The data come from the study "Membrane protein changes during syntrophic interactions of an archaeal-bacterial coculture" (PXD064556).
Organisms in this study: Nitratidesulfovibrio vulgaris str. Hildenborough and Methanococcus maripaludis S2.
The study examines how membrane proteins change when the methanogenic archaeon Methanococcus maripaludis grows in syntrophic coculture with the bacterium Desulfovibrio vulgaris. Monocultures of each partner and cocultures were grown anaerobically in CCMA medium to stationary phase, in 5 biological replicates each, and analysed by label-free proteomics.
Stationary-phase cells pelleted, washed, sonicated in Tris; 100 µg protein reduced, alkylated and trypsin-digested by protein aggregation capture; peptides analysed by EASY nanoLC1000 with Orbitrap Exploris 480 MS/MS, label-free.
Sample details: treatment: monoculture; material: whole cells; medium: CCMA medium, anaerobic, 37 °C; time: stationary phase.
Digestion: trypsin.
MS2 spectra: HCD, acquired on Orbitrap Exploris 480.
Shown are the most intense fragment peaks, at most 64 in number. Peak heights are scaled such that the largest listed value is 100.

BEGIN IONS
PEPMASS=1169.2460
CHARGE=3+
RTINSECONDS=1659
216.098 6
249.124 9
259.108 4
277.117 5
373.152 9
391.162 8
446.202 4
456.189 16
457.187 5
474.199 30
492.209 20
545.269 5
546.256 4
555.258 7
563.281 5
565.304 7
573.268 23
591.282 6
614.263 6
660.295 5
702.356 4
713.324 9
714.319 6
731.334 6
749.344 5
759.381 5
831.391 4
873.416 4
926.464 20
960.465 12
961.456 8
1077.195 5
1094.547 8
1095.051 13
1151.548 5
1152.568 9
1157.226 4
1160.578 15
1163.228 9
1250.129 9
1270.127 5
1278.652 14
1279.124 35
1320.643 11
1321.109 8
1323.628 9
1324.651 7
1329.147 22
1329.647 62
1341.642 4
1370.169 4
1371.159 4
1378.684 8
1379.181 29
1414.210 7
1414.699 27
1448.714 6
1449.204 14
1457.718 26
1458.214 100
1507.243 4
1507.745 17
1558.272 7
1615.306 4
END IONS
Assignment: EFNTVSAVTGPVDHVSN[Deamidated]GKEIYSISNGHSMLSK
Estimated probability: 0.70
Close rivals: none found
Observed mass: 3504.716 Da
Ions assigned: y28^2+ (1458.214), y25^2+ (1329.647), y24^2+ (1279.124), b4-H2O (474.199), y26^2+ (1379.181), y27^2+ (1414.699), b5-H2O (573.268), b4 (492.209), y29^2+ (1507.745), y11 (1160.578), y28-H2O^2+ (1449.204), y20^2+ (1095.051), y9 (960.465), y25-H2O^2+ (1320.643), y21^2+ (1152.568), b3-H2O (373.152), y12 (1323.628), a2 (249.124), precursor-H2O^3+ (1163.228), y25-NH3^2+ (1321.109), b3 (391.162), y30^2+ (1558.272), y5 (565.304), b5 (591.282), NT internal (216.098), b7-H2O (731.334), a5 (563.281), y31^3+ (1077.195), b2 (277.117), y7 (759.381), b6-H2O (660.295), b7 (749.344), y24-H2O^2+ (1270.127), b8-NH3 (831.391), y26-H2O^2+ (1370.169), y8 (873.416), y6 (702.356), b2-H2O (259.108), y31^2+ (1615.306)